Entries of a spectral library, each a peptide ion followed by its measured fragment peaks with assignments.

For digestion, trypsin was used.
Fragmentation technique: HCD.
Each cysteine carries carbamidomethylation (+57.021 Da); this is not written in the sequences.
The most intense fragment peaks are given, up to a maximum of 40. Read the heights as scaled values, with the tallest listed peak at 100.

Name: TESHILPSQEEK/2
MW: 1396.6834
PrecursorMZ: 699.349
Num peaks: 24
145.40 12
147.11 20 y1
153.07 12
177.34 11
203.10 18 a2
223.15 14
225.10 33 internal SH
258.14 24 y2-H2O
276.15 23 y2
338.18 26 internal SHI
358.91 17
427.20 12
437.18 22 b4-H2O
446.74 16
455.19 45 b4
459.36 12
540.28 16 a5
540.80 17 y9++
568.27 41 b5
681.36 35 b6
717.34 100 y6
830.42 69 y7
831.44 17
943.51 29 y8
Posterior probability: 0.99

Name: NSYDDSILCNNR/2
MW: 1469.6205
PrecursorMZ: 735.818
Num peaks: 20
157.06 14
174.09 35 a2
175.12 16 y1
184.07 18 b2-H2O
202.08 37 b2
223.11 19
244.17 30
347.13 15 b3-H2O
365.15 16 b3
492.74 12
545.60 12
563.24 57 y4
676.32 100 y5
789.40 27 y6
876.44 50 y7
877.43 13
991.46 43 y8
1106.49 88 y9
1197.46 16
1269.56 25 y10
Posterior probability: 0.99

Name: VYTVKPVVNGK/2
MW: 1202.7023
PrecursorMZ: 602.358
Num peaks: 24
129.10 100 y1-H2O
136.08 44 Imm-Y
147.11 12 y1
173.13 13
185.16 27
189.09 13
204.13 18 y2
235.14 37 a2
263.14 21 b2
318.18 14 y3
331.90 12
346.18 29 b3-H2O
364.19 20 b3
410.24 11 internal PVVN
458.29 11
478.77 12
543.82 15 y10-H2O++
552.83 15 y10++
613.37 53 y6
638.75 12
741.46 25 y7
840.53 14 y8
941.57 24 y9
1197.37 17
Posterior probability: 0.99